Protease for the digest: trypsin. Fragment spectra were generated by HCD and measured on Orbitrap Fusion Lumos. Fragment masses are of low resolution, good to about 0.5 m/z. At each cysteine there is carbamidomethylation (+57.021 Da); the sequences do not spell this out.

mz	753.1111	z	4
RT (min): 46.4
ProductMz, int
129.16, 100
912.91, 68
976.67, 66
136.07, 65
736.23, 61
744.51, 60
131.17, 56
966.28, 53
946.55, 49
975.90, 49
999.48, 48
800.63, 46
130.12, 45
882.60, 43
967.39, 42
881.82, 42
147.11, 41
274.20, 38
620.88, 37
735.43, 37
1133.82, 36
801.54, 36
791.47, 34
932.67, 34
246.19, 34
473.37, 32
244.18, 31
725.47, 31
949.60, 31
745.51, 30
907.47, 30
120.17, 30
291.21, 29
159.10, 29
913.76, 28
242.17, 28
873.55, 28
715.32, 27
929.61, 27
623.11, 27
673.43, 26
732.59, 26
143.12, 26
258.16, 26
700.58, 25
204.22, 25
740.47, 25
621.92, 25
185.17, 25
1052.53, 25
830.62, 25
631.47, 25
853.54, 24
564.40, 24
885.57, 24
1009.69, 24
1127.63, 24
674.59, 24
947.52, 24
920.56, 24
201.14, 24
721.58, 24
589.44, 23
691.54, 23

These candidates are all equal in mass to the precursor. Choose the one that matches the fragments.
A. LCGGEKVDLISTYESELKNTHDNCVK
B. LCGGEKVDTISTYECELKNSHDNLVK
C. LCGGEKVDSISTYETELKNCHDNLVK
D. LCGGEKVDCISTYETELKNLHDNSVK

LCGGEKVDSISTYETELKNCHDNLVK, labeled C. b and y ion matches: 12 for A, 11 for B, 22 for C and 8 for D.

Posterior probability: 99%
Assigned peaks: 129.16 [y1-H2O], 136.07 [imm. Y], 147.11 [y1], 246.19 [y2], 274.20 [b2], 473.37 [y4], 564.40 [y9^2], 620.88 [y10^2], 725.47 [y6], 744.51 [b7], 745.51 [b7 iso1], 800.63 [y13^2], 881.82 [y14^2], 885.57 [b16^2 or y7], 912.91 [y24^3], 932.67 [y15^2], 946.55 [b9], 947.52 [b9 iso1], 966.28 [y25^3], 975.90 [y16^2], 999.48 [y8], 1127.63 [y9], 1133.82 [y19^2]